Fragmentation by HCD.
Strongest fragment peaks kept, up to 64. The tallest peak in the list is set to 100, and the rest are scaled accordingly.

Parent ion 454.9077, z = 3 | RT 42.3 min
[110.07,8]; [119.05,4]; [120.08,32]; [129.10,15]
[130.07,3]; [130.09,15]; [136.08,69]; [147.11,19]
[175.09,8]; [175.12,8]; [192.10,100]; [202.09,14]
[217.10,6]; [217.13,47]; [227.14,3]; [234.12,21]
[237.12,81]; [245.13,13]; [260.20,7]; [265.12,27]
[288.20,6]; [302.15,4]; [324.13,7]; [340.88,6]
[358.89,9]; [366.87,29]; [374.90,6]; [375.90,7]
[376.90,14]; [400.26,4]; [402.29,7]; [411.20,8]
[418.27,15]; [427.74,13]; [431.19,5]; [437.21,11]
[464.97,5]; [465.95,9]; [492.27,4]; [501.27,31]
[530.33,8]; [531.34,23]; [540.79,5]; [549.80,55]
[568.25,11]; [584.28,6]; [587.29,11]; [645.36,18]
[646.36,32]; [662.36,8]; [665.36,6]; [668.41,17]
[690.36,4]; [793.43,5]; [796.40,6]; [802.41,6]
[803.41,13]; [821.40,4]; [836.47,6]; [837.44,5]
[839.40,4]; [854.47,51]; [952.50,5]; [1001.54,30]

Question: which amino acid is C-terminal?
The residue is lysine (K).

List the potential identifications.
YTPFGEHLGTLK (confidence 0.99)

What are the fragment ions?
110.07 = Imm-H, 120.08 = Imm-F, 129.10 = y1-H2O, 130.09 = y1-NH3, 136.08 = Imm-Y, 147.11 = y1, 217.13 = int. PF-CO, 237.12 = a2, 245.13 = int. PF, 260.20 = y2, 265.12 = b2, 302.15 = int. PFG, 324.13 = int. GEH, 366.87 = y10+++, 400.26 = y4-H2O, 418.27 = y4, 427.74 = y8++, 431.19 = int. PFGE, 437.21 = int. GEHL, 492.27 = y9-H2O++, 501.27 = y9++, 531.34 = y5, 540.79 = y10-H2O++, 549.80 = y10++, 568.25 = int. PFGEH, 668.41 = y6, 836.47 = y8-H2O, 837.44 = y8-NH3, 854.47 = y8, 1001.54 = y9